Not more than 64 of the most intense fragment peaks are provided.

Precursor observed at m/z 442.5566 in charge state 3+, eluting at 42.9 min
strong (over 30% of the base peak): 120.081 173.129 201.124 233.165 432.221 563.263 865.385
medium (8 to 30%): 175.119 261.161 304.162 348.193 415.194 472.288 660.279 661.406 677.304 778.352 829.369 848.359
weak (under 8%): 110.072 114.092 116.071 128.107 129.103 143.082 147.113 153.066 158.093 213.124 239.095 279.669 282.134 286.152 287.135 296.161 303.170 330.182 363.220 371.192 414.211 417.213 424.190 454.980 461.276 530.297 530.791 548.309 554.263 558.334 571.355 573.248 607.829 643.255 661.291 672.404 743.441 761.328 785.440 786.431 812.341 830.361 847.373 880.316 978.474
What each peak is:
175.119	y1+
304.162	y2+
432.221	y3+
563.263	y4+
282.134	y4++
677.304	y5+
778.352	y6+
865.385	y7+
978.474	y8+
201.124	b2+
348.193	b3+
461.276	b4+
548.309	b5+
158.093	y1-NH3+
286.152	y2-H2O+
287.135	y2-NH3+
414.211	y3-H2O+
415.194	y3-NH3+
660.279	y5-NH3+
761.328	y6-NH3+
847.373	y7-H2O+
848.359	y7-NH3+
424.190	y7-H2O++
554.263	y9-H2O++
330.182	b3-H2O+
530.297	b5-H2O+
173.129	a2+
233.165	int LF-CO
261.161	int LF
120.081	imm F
Ranked matches:
- SLFLSTNMQER: 0.99
Modifications: none; Calculated mass: 1324.6445 Da; Precursor error: +2.6 ppm; Bonds covered: 9 of 10; Observed mass: 1324.648 Da

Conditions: The origin of the sample is Homo sapiens. Proteolysis: trypsin. How were the ions fragmented? By HCD.